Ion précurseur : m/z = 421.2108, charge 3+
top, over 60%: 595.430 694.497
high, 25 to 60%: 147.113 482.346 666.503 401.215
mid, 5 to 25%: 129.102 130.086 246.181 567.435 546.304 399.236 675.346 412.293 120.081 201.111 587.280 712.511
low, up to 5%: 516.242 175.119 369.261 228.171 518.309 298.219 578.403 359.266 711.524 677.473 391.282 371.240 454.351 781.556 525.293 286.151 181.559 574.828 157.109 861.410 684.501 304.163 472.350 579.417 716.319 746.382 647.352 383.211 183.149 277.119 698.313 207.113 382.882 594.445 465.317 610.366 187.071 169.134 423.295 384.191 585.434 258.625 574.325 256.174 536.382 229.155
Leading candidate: RELFEADPER
Reliability: 99%
Molecular formula: C54H84N16O19
Theoretical neutral mass: 1260.6099 Da
Matched intensity: 20%
Backbone bonds with an ion: 8 of 9
Measured neutral mass: 1260.611 Da
Peak annotations: 401.215 [y3], 546.304 [b4], 399.236 [b3], 675.346 [b5], 120.081 [immonium F], 201.111 [y3 2+], 587.280 [y5], 516.242 [y4], 175.119 [y1], 518.309 [a4], 371.240 [a3], 286.151 [b2], 157.109 [y1-H2O], 861.410 [b7], 304.163 [y2], 716.319 [y6], 746.382 [b6], 647.352 [a5], 698.313 [y6-H2O], 384.191 [y3-NH3], 258.625 [y4 2+]

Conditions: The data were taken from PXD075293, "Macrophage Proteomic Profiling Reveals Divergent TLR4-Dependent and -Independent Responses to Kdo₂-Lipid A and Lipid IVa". The sample was obtained from Mus musculus. Conditions of this sample: strain: immortalized bone-marrow-derived macrophages (iBMDM); material: cells; genotype: wild type; treatment: Pam3CSK4 priming then transfected Kdo2-lipid A (double stimulation); time: 6 h priming then 24 h transfection. Enzymatic digestion was performed using trypsin. How were the spectra acquired? On LTQ Orbitrap Elite, using HCD.